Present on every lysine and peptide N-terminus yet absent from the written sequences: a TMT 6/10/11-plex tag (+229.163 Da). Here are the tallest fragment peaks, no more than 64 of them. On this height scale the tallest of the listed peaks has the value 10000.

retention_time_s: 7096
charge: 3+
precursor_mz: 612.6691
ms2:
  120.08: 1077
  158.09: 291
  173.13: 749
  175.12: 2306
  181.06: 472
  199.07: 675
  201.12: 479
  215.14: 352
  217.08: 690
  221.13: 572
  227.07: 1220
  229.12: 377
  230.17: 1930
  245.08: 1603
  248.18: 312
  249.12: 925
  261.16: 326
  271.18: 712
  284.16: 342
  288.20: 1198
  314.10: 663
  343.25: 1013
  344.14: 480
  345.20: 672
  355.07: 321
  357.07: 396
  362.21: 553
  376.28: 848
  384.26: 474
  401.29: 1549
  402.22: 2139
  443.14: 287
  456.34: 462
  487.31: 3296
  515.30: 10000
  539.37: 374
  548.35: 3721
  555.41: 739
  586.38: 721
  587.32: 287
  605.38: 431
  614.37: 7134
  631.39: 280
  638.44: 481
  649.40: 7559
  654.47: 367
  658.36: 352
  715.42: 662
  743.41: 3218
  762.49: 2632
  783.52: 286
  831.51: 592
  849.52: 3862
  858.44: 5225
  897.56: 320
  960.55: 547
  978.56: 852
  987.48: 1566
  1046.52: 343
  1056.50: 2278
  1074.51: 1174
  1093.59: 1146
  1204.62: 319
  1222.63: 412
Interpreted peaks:
175.12,y1+
288.20,y2+
401.29,y3+
548.35,y4+
649.40,y5+
762.49,y6+
849.52,y7+
978.56,y8+
1093.59,y9+
1222.63,y10+
345.20,b1+
402.22,b2+
515.30,b3+
614.37,b4+
743.41,b5+
858.44,b6+
987.48,b7+
1074.51,b8+
158.09,y1-NH3+
271.18,y2-NH3+
384.26,y3-NH3+
631.39,y5-H2O+
831.51,y7-H2O+
960.55,y8-H2O+
1204.62,y10-H2O+
1056.50,b8-H2O+
487.31,a3+
586.38,a4+
715.42,a5+
1046.52,a8+
173.13,internal SL-CO
199.07,internal ES-H2O
201.12,internal SL
215.14,internal LT
217.08,internal ES
221.13,internal TF-CO
227.07,internal ED-H2O
229.12,internal VE
245.08,internal ED
249.12,internal TF
261.16,internal FL
344.14,internal VED
362.21,internal LTF
120.08,Imm-F
230.17,tag ion
Proposed peptides:
1. DGIVEDESLTFLLR: confident
PTMs: only the fixed ones | Molecular formula: C79[13C]4H135N18[15N]O27 | Precursor mass error: -1.3 ppm | Intensity explained: 90% | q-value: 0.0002 | From protein: Ubiquitin-protein ligase E3C (Dmel\CG3356, Q9W196) | Position in protein: 82-95 | Precursor neutral mass: 1834.985 Da

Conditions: Sample origin: Drosophila melanogaster. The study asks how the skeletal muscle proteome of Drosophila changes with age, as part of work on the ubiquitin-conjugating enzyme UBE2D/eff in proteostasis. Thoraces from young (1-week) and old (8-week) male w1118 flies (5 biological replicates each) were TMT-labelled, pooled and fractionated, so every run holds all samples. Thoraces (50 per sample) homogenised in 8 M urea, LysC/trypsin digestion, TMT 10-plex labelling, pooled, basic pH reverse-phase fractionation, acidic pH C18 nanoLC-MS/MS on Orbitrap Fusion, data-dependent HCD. Sample conditions: run type: fraction series; strain: w1118; material: thorax (skeletal muscle), male; mixed conditions: age 1 week and 8 weeks; fraction: 12. The digesting enzyme was trypsin. Acquisition details: instrument Orbitrap Fusion, fragmentation HCD.